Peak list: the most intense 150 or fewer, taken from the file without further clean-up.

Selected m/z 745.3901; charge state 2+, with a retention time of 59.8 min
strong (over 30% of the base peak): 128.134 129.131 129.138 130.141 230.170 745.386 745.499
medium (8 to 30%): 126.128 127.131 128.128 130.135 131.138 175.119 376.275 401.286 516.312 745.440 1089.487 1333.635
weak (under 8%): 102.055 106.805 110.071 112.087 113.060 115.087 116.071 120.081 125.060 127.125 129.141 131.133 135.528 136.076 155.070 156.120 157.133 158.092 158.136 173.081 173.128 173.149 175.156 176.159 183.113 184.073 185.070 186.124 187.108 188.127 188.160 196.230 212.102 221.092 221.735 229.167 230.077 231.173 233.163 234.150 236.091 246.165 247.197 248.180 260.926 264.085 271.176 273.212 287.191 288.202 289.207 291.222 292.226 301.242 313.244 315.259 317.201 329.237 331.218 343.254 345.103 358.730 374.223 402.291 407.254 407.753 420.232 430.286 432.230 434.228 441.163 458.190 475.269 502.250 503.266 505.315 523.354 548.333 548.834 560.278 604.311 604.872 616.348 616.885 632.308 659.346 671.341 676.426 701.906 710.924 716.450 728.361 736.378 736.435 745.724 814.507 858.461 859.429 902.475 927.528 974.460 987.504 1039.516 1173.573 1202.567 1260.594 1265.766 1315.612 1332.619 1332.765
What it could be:
1. (+229.16)-SGEEINDDILR (0.99)
Formula: C59[13C]4H105N16[15N]O24
Calculated mass: 1488.7623 Da
Precursor mass error: +2.3 ppm
Bonds covered: 9 of 10
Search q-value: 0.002
Protein: Plasmodium RESA N-terminal domain-containing protein (PF3D7_0935500, C0H591)
Location: 148-158
Protein's organism: Plasmodium falciparum
Fragment assignments:
- y1, 175.119
- y2, 288.202
- y3, 401.286
- y4, 516.312
- y7, 858.461
- y8, 987.504
- y10, 1173.573
- b1, 317.201
- b2, 374.223
- b3, 503.266
- b4, 632.308
- b6, 859.429
- b7, 974.460
- b8, 1089.487
- b9, 1202.567
- y1-NH3, 158.092
- y2-NH3, 271.176
- y6-NH3, 728.361
- a1, 289.207
- a3, 475.269
- a4, 604.311
- precursor-H2O 2+, 736.378
- precursor 2+, 745.386
- internal NDD, 345.103
- internal INDD, 458.190
- imm(E), 102.055
- imm(R-NH3), 112.087
- whole tag, 230.170
- reporter ion, 126.128
- reporter ion, 127.125
- reporter ion, 127.131
- reporter ion, 128.128
- reporter ion, 128.134
- reporter ion, 129.131
- reporter ion, 129.138
- reporter ion, 129.141
- reporter ion, 130.135
- reporter ion, 130.141
- reporter ion, 131.133
- reporter ion, 131.138
- whole tag isotope, 231.173
- y3 isotope, 402.291

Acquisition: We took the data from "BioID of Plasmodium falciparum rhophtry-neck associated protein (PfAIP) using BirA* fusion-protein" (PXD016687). Sampled organism(s): Plasmodium falciparum. Conditions of this sample: material: schizont-infected erythrocytes; genotype: PfAIP-2xFKBP-GFP with mCherry-FRB-BirA* ligase; extract: streptavidin enrichment of biotinylated proteins; method: TMT labelling, nanoLC-MS/MS Q Exactive Plus, positive DDA; mixed samples: rapalog-treated and untreated. Digest: trypsin.